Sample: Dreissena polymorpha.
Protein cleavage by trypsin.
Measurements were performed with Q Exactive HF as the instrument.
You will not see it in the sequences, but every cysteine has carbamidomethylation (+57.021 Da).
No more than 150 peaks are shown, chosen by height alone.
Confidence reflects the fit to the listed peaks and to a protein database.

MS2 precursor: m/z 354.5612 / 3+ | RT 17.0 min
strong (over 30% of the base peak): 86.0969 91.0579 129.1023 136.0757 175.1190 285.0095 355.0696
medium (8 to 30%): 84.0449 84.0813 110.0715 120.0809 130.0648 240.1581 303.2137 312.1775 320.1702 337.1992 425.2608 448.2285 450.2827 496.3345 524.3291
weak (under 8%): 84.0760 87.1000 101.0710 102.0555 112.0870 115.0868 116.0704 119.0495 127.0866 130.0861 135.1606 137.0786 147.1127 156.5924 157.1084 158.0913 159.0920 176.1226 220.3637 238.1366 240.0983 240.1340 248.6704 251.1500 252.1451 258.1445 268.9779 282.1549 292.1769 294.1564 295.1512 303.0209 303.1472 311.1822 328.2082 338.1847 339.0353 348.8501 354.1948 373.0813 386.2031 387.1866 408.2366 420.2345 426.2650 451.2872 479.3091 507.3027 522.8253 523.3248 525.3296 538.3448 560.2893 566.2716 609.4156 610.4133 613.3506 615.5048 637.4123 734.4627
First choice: K(carb)RPVIIHR
Reliability: 80%
Alternative assignments: something unlisted 20%
Fragment annotation: 86.0969 (L/I immonium) | 87.1000 (L/I immonium isotope) | 110.0715 (H immonium) | 112.0870 (R-NH3 immonium) | 156.5924 (y2^2) | 157.1084 (y1-H2O) | 158.0913 (y1-NH3) | 175.1190 (y1) | 176.1226 (y1 isotope) | 295.1512 (y2-NH3) | 311.1822 (b2-NH3) | 312.1775 (y2) | 328.2082 (b2) | 408.2366 (b3-NH3) | 425.2608 (b3) | 426.2650 (b3 isotope) | 496.3345 (a4) | 507.3027 (b4-NH3) | 524.3291 (b4) | 525.3296 (b4 isotope) | 538.3448 (y4) | 609.4156 (a5) | 610.4133 (a5 isotope) | 637.4123 (b5) | 734.4627 (y6)